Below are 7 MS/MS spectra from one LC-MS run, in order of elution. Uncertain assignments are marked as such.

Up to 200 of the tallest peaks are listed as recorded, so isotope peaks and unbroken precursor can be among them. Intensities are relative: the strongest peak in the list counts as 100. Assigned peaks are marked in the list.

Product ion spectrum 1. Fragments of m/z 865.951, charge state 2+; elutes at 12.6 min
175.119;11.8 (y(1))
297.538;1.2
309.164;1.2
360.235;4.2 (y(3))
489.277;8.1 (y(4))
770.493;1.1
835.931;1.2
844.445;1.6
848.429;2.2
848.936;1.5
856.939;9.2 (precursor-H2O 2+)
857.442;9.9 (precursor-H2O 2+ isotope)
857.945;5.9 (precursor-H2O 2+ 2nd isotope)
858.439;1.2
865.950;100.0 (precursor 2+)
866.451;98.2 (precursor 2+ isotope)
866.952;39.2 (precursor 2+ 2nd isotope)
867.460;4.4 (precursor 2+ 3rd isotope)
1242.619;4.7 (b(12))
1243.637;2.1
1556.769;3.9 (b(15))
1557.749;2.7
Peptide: AAGHTVFVTSRDEGKR
Estimated confidence: 60%

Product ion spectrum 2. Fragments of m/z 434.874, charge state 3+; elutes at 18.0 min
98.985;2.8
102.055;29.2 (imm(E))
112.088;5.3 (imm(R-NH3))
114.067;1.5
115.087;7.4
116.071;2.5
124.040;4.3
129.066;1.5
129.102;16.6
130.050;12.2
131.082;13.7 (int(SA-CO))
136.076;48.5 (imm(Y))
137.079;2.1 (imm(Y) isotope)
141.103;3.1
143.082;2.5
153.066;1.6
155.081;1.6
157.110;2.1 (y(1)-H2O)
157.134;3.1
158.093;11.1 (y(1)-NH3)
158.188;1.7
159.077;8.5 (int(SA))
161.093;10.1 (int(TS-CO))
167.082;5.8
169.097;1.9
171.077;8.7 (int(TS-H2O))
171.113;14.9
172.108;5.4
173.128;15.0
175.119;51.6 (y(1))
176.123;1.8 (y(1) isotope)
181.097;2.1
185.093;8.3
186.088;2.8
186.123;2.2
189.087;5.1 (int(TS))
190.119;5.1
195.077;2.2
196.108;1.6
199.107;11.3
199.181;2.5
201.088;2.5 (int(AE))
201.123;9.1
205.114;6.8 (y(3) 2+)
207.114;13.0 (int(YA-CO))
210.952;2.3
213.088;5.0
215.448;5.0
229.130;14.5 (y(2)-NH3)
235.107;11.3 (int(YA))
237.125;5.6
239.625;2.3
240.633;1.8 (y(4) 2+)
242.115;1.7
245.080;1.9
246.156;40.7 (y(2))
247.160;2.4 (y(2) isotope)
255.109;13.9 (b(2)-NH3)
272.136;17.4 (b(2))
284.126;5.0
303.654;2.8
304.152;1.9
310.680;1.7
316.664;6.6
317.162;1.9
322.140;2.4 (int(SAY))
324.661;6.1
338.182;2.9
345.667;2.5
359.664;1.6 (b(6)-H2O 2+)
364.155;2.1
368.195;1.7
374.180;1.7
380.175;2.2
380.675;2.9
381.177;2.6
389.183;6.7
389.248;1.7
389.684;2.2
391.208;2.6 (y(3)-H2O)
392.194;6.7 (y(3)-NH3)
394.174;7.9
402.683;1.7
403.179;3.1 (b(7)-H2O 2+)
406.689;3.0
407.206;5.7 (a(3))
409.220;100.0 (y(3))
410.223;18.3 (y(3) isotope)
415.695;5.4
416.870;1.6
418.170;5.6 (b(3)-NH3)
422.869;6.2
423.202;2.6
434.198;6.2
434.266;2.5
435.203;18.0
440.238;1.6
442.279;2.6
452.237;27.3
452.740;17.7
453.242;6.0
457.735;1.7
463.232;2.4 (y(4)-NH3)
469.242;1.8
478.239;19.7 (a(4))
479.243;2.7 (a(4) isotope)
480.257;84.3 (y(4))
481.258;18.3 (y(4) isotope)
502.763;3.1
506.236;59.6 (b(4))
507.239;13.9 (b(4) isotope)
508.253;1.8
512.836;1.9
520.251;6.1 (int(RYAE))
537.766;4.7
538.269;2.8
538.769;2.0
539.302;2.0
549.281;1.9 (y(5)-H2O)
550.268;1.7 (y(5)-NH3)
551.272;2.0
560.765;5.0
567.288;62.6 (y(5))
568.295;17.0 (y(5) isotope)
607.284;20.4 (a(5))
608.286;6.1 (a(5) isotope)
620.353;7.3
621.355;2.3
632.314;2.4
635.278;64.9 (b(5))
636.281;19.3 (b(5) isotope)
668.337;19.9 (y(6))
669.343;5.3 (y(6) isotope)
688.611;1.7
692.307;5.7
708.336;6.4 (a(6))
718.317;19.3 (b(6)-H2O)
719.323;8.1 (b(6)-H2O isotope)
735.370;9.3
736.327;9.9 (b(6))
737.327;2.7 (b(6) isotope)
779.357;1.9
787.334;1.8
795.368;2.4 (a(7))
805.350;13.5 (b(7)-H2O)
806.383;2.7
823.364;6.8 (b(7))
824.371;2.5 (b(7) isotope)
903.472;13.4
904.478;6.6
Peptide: DRYAETSAYAR
Estimated confidence: 99%
Modified residues: none

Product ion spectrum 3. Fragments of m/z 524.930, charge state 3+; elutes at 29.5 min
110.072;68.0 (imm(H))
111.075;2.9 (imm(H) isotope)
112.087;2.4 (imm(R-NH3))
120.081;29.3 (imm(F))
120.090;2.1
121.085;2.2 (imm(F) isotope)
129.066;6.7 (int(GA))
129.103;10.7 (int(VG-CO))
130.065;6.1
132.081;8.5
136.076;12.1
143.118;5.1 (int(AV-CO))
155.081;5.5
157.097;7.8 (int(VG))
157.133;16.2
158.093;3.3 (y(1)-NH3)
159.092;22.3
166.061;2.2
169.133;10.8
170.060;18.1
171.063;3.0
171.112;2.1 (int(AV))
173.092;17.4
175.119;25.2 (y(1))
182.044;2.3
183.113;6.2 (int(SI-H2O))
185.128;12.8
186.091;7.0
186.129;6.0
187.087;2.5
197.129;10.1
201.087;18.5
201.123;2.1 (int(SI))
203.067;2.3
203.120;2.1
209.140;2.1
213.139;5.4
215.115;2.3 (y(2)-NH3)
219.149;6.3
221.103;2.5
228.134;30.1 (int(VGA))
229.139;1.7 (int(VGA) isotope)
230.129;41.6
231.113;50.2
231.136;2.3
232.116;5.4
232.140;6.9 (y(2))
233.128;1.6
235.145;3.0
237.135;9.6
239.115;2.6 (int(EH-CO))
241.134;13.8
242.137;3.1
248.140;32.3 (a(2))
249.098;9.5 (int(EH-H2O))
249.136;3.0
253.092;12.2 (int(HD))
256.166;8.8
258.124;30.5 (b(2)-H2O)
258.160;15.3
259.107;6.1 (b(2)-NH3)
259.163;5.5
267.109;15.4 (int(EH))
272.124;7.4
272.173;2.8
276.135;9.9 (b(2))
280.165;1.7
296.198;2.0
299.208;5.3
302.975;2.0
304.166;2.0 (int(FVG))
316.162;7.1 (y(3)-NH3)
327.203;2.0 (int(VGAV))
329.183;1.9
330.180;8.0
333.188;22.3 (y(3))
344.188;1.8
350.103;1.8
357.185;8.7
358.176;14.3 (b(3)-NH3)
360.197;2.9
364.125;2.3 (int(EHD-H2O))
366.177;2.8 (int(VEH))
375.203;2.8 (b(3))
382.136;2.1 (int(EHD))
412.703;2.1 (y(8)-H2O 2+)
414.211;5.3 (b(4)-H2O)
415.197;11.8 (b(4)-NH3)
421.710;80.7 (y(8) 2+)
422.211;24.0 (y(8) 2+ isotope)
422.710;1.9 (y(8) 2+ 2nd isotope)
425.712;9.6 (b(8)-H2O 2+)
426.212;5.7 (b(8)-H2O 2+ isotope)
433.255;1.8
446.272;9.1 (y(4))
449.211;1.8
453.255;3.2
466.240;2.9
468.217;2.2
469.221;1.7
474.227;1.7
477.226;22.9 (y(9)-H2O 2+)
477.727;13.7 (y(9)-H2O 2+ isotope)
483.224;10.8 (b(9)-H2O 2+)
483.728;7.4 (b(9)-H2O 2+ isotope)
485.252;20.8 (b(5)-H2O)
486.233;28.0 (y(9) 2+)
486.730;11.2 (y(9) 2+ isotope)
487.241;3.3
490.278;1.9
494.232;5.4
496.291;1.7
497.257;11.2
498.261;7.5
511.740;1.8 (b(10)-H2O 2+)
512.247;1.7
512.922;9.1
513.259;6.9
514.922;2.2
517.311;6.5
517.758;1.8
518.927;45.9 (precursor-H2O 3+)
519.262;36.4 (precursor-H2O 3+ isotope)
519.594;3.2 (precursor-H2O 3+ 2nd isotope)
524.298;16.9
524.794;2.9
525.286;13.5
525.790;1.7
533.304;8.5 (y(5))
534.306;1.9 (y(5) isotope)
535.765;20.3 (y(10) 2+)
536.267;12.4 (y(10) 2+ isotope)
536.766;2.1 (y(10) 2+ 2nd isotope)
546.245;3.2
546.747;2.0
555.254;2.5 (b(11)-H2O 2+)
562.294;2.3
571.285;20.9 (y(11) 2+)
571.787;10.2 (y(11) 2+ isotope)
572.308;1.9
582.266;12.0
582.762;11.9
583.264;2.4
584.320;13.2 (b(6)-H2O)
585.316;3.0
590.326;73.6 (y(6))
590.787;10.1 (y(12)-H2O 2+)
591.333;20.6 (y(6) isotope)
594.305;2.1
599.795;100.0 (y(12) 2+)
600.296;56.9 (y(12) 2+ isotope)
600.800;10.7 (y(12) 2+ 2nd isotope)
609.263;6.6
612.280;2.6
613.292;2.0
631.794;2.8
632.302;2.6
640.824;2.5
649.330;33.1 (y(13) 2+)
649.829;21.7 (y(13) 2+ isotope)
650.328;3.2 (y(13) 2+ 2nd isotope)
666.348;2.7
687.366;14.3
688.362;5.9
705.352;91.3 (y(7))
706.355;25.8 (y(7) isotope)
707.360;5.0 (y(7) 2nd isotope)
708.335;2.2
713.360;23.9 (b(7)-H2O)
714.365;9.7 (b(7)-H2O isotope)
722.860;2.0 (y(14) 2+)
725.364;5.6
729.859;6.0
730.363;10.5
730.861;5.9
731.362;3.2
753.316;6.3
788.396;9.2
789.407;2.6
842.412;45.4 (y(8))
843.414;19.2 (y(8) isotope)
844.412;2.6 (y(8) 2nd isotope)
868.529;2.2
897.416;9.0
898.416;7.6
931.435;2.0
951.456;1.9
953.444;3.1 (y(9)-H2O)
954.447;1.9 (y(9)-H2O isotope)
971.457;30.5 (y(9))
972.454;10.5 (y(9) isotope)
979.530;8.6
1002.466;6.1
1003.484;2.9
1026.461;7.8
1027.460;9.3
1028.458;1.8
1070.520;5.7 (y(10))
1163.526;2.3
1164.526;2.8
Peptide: QFVGAVEHDGSITGR
Estimated confidence: 99%
Modified residues: none

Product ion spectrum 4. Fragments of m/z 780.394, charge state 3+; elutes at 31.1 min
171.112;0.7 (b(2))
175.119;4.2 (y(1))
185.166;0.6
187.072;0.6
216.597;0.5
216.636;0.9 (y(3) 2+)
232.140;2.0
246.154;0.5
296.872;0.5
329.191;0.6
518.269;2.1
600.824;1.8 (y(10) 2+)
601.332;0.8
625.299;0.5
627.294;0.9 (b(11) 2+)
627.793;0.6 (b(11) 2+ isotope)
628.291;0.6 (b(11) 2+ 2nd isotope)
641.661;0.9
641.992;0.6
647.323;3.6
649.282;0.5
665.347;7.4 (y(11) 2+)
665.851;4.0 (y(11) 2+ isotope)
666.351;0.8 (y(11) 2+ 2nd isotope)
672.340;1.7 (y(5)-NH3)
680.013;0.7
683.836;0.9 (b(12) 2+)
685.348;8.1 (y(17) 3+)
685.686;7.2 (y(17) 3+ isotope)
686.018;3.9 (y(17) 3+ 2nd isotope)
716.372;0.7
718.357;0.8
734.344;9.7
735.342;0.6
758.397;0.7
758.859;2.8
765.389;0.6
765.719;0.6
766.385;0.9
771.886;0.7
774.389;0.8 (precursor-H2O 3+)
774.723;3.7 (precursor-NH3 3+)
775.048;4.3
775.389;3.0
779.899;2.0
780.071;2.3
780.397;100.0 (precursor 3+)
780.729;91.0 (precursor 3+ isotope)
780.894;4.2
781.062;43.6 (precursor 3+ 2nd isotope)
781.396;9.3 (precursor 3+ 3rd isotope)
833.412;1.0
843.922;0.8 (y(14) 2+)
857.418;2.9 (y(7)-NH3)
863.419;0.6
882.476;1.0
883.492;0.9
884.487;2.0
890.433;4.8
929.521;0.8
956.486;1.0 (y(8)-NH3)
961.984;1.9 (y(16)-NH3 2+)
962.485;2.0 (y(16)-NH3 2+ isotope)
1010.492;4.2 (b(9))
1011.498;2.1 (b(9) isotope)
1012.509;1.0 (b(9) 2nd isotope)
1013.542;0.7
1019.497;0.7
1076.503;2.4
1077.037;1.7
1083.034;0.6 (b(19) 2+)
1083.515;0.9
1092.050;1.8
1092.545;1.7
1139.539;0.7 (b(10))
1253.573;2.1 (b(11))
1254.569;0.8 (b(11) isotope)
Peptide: AVDNPREIDENLVNAQETRR
Estimated confidence: 90%
Modified residues: none

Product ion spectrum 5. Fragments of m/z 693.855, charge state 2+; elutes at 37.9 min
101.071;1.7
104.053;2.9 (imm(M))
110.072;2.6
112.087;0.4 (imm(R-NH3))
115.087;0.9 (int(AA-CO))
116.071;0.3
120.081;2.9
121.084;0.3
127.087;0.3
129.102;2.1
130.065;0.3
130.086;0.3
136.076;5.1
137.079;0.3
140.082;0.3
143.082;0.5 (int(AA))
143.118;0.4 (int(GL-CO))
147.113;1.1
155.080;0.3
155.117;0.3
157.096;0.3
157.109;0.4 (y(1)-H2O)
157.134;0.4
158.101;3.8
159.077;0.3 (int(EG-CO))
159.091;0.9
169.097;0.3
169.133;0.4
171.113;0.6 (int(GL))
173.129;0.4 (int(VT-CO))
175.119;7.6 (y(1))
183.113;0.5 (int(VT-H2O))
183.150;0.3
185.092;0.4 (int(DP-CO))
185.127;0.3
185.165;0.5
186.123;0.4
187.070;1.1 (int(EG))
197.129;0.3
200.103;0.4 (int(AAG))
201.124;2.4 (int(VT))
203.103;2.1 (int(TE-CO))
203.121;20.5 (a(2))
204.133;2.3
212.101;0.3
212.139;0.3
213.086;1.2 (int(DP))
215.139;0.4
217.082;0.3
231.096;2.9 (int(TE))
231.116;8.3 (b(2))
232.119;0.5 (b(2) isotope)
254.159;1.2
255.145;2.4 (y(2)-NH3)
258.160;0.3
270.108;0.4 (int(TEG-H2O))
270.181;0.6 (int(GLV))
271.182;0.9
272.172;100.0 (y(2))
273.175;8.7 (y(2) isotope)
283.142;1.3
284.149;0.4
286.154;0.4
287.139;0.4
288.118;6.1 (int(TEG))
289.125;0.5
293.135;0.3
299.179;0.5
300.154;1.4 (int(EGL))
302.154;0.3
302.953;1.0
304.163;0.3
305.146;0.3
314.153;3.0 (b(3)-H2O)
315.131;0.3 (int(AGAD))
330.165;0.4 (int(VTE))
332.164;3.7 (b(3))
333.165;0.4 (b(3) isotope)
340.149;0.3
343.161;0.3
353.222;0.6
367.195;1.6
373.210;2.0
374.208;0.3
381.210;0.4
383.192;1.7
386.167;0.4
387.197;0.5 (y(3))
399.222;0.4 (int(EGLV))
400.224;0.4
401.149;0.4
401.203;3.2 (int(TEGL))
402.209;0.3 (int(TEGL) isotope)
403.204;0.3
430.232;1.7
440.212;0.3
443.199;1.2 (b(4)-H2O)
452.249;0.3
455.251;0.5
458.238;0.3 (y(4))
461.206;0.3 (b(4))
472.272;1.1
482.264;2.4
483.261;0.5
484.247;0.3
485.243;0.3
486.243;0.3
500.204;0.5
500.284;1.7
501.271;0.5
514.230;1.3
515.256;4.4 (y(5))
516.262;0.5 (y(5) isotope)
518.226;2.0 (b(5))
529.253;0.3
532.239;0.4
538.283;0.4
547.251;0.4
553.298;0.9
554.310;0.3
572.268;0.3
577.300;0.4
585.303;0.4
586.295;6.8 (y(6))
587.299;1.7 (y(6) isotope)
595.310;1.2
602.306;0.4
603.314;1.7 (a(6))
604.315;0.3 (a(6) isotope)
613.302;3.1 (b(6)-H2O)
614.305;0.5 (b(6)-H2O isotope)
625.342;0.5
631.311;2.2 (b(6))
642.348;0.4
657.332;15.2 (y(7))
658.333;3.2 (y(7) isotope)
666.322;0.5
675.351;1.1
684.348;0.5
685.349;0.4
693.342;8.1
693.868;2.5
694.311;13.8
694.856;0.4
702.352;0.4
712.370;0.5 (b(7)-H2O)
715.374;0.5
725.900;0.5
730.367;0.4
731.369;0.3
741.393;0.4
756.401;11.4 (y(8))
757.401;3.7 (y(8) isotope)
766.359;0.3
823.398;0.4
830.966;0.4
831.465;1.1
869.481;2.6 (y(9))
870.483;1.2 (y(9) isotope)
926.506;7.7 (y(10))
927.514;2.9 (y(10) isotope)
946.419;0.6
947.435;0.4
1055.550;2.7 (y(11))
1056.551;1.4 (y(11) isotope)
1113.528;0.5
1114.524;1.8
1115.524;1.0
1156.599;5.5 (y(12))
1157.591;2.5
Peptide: MVTEGLVAAGADPR
Estimated confidence: 99%
Modified residues: none

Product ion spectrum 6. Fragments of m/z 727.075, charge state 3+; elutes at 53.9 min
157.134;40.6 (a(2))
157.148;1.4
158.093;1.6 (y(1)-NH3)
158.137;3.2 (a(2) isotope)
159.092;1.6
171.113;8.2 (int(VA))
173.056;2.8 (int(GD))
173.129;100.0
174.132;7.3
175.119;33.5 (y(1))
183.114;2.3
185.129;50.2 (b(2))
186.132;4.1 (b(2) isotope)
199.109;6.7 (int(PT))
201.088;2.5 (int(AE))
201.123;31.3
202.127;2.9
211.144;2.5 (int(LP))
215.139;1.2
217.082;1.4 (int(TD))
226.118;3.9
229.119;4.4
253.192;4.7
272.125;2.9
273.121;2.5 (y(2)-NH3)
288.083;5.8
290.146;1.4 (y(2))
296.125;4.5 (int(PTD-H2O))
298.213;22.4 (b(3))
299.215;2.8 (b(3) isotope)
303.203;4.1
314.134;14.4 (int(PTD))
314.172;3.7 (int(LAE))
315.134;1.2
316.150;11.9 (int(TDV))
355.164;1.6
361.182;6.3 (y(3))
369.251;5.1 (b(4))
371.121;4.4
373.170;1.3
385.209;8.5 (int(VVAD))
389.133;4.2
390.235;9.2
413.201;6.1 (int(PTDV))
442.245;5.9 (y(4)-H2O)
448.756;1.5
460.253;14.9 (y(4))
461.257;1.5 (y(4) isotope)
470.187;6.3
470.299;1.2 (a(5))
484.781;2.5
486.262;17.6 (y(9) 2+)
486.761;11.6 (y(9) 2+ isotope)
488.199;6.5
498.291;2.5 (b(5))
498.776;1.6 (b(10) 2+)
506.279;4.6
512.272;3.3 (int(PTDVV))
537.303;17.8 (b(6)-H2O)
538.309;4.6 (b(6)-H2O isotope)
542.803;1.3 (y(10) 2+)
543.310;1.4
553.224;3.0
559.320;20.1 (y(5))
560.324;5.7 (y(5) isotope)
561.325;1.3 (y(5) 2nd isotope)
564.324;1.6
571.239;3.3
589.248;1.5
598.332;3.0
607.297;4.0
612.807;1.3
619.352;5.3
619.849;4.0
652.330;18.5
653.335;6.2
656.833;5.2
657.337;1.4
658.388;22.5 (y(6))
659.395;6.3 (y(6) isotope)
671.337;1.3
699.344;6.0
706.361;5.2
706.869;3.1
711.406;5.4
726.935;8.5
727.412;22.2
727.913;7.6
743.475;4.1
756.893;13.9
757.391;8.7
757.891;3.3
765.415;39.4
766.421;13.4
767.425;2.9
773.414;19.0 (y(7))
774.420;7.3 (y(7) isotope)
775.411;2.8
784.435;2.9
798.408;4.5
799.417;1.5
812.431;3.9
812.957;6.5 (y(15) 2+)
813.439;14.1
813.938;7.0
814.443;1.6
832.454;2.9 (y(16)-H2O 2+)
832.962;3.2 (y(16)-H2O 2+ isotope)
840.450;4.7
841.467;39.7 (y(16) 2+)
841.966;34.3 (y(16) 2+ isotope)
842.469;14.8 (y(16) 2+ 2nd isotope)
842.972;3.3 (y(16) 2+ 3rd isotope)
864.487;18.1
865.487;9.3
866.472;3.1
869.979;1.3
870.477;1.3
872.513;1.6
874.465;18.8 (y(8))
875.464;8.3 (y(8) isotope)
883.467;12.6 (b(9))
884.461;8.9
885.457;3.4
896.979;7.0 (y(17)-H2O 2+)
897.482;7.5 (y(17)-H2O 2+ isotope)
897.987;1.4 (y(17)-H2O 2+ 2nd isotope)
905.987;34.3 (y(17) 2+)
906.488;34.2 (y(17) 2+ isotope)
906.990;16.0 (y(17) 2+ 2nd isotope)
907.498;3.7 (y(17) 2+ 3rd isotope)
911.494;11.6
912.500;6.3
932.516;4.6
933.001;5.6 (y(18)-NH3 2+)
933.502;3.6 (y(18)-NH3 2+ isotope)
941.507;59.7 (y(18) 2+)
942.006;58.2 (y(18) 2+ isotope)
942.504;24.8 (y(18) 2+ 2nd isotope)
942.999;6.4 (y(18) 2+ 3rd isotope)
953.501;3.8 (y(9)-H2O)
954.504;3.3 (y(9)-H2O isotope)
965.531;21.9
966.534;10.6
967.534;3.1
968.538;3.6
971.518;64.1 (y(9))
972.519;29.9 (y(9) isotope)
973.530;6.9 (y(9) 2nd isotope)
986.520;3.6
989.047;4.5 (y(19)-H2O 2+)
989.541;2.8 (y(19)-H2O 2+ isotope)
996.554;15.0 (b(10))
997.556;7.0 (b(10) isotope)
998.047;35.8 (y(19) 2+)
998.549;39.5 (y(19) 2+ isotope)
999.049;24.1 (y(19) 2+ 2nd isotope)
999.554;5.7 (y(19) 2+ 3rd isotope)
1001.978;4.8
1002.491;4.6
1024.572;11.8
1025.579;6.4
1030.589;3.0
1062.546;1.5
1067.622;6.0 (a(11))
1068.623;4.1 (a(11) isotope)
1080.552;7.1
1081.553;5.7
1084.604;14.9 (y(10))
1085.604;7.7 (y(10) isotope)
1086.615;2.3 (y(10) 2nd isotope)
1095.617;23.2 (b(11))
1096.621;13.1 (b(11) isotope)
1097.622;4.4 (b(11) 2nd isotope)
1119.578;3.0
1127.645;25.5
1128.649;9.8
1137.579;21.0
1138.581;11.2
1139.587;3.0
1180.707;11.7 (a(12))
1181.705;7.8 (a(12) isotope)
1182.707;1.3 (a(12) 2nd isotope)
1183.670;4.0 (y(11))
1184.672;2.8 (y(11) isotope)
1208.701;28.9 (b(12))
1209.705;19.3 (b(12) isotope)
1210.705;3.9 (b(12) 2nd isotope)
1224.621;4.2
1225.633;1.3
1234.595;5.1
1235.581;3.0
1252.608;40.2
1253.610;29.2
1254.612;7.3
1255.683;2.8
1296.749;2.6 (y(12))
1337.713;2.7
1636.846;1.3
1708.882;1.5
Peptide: ALLAEGGDRIVLPTDVVVADR
Estimated confidence: 99%
Modified residues: none

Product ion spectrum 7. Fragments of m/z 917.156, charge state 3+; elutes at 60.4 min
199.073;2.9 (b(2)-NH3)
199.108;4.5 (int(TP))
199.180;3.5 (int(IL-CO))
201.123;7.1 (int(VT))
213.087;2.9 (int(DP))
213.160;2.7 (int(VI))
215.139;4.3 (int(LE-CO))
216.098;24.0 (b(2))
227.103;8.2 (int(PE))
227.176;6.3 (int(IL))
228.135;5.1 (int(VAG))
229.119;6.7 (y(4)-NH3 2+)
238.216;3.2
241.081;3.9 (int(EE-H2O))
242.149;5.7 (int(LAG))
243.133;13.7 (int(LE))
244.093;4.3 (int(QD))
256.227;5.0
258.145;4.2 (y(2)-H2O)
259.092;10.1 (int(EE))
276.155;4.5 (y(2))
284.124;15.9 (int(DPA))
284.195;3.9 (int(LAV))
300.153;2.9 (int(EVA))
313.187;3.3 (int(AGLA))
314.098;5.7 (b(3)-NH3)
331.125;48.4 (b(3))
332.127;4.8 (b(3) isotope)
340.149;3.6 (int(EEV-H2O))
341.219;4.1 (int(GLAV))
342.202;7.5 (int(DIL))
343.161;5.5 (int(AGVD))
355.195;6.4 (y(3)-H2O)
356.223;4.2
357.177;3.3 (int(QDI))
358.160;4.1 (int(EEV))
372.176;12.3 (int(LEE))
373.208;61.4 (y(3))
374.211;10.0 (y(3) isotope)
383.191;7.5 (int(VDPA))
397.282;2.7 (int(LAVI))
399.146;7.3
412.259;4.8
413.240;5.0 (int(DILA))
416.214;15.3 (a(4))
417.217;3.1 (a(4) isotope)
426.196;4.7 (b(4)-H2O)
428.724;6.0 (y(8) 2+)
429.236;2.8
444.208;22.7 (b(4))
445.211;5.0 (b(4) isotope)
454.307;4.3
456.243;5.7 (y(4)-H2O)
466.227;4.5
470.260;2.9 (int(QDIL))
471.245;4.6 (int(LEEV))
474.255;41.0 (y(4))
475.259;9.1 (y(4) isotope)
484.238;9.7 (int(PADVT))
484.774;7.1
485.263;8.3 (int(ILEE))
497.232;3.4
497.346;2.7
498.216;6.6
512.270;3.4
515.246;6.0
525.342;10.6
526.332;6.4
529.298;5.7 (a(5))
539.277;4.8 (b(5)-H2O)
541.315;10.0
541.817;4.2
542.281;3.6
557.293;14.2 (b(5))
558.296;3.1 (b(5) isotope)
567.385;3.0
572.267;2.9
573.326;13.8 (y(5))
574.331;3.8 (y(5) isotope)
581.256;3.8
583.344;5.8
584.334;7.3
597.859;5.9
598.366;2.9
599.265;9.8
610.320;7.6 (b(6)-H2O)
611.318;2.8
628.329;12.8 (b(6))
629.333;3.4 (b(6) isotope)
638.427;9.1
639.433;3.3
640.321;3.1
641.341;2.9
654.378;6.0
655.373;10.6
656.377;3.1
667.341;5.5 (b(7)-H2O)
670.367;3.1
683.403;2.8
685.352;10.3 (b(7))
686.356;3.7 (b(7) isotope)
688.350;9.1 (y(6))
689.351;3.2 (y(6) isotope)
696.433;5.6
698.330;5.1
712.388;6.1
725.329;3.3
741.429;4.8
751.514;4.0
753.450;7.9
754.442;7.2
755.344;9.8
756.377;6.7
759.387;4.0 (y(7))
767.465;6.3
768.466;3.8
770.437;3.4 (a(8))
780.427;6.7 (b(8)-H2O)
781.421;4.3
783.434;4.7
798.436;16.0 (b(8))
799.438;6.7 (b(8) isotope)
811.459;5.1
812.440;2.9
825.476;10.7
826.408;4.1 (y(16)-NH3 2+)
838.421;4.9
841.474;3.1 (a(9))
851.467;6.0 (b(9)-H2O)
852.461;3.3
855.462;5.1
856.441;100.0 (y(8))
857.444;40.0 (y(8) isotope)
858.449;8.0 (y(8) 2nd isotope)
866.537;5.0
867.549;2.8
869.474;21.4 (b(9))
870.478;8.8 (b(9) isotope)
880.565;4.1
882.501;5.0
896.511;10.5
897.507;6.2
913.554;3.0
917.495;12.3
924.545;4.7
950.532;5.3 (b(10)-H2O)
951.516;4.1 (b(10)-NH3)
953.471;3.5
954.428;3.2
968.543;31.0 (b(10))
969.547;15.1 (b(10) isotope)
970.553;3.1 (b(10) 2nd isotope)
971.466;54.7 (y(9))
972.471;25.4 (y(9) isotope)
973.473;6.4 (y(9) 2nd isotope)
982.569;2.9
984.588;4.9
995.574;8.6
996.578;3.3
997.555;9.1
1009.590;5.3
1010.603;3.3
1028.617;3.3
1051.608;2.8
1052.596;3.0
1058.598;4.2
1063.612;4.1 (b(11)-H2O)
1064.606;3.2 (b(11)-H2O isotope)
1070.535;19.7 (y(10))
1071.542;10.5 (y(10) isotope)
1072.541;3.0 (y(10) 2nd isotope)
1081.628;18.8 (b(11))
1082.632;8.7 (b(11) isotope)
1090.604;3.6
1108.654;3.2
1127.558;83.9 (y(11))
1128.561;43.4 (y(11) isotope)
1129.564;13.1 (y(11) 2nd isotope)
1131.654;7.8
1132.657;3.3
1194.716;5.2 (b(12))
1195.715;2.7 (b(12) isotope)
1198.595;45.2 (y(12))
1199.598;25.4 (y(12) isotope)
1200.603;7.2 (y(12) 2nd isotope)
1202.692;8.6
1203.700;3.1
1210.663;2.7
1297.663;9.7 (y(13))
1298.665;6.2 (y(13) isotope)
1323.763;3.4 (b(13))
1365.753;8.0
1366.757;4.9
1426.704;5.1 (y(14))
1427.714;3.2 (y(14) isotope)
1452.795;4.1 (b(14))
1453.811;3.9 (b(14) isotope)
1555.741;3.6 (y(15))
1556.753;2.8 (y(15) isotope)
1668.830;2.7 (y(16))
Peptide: SQDILAGLAVILEEVAGVDPADVTPEK
Estimated confidence: 99%
Modified residues: none

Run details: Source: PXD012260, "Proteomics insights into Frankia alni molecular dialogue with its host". The sample under study is from Frankia alni ACN14a. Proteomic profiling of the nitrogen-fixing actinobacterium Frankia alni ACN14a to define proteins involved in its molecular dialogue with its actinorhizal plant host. Proteins briefly run into SDS-PAGE, excised as a single band, trypsin-digested; peptides analysed by nanoLC-MS/MS on a Q Exactive HF. Conditions of this sample: strain: ACN14a. The protease here was trypsin.